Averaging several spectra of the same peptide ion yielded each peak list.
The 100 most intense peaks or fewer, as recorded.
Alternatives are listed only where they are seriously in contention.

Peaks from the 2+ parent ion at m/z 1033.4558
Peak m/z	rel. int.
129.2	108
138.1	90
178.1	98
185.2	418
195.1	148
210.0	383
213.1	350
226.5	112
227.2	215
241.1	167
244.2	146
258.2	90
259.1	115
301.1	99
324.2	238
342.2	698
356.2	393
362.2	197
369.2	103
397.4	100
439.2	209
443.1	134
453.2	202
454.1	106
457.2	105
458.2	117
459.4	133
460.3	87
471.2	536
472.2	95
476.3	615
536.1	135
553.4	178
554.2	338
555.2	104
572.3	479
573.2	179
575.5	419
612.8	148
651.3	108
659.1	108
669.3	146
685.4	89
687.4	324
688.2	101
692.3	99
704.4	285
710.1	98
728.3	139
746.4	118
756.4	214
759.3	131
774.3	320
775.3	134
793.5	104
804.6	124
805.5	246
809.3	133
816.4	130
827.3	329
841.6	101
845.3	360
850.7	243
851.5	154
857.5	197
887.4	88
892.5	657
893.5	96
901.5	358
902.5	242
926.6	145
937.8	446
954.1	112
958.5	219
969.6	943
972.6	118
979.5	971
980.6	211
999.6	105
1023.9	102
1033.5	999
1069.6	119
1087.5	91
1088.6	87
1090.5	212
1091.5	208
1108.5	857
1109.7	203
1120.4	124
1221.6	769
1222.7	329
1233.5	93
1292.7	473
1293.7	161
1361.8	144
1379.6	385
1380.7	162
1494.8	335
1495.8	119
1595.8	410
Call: DPEETDSALESSTEVNSQK - 0.99
PTMs: none
Calculated monoisotopic mass: 2064.8971 Da
Order not shown by the fragments: D1-P2, S17-K19
Peak annotations:
m/z 362.2: y3
m/z 476.3: y4
m/z 575.5: y5
m/z 704.4: y6
m/z 805.5: y7
m/z 892.5: y8
m/z 979.5: y9
m/z 1108.5: y10
m/z 1221.6: y11
m/z 1292.7: y12
m/z 1379.6: y13
m/z 1494.8: y14
m/z 1595.8: y15
m/z 213.1: b2
m/z 342.2: b3
m/z 471.2: b4
m/z 572.3: b5
m/z 687.4: b6
m/z 774.3: b7
m/z 845.3: b8
m/z 958.5: b9
m/z 1087.5: b10
m/z 129.2: y1-H2O
m/z 258.2: y2-NH3
m/z 458.2: y4-H2O
m/z 1090.5: y10-H2O
m/z 195.1: b2-H2O
m/z 324.2: b3-H2O
m/z 453.2: b4-H2O
m/z 554.2: b5-H2O
m/z 669.3: b6-H2O
m/z 756.4: b7-H2O
m/z 827.3: b8-H2O
m/z 185.2: a2
m/z 443.1: a4
m/z 746.4: a7
m/z 472.2: b4+i
m/z 555.2: b5-H2O+i
m/z 573.2: b5+i
m/z 688.2: b6+i
m/z 775.3: b7+i
m/z 893.5: y8+i
m/z 980.6: y9+i
m/z 1109.7: y10+i
m/z 1222.7: y11+i
m/z 1293.7: y12+i
m/z 1380.7: y13+i
m/z 1495.8: y14+i

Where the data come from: The origin of the sample is Zea mays. The peptide ions were fragmented by HCD. MS2 resolution: low (0.5 m/z tolerance).